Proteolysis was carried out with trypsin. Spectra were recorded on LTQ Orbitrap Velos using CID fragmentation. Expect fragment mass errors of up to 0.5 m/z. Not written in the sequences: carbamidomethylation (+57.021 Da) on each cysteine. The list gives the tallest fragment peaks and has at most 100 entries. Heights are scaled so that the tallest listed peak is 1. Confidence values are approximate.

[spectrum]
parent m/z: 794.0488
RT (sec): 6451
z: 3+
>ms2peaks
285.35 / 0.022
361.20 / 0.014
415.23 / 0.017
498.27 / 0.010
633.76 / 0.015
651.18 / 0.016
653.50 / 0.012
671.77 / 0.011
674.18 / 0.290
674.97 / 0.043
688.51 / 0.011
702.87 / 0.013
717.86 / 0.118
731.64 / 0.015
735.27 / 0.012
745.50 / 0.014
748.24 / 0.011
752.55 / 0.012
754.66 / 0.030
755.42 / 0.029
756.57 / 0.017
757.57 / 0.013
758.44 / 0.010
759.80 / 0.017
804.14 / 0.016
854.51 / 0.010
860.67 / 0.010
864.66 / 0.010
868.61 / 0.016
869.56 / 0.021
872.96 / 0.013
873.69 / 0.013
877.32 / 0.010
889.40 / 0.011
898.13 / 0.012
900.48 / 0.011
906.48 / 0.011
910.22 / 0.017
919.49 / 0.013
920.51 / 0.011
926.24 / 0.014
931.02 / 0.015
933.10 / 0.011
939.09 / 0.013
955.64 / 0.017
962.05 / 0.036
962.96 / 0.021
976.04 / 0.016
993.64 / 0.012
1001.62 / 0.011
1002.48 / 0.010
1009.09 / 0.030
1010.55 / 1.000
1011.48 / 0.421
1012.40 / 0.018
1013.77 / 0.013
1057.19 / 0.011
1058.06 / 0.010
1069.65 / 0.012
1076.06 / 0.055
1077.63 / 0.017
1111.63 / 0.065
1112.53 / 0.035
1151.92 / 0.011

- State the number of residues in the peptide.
  Its length is 22 residues.

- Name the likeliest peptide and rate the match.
    GTAMPGEEVLESSQEALHVTER(+10.01) (99%)

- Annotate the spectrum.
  {"y18+++": 674.18, "y19+++": 717.86, "y17++": 962.05, "y18++": 1010.55, "y19++": 1076.06, "y20++": 1111.63}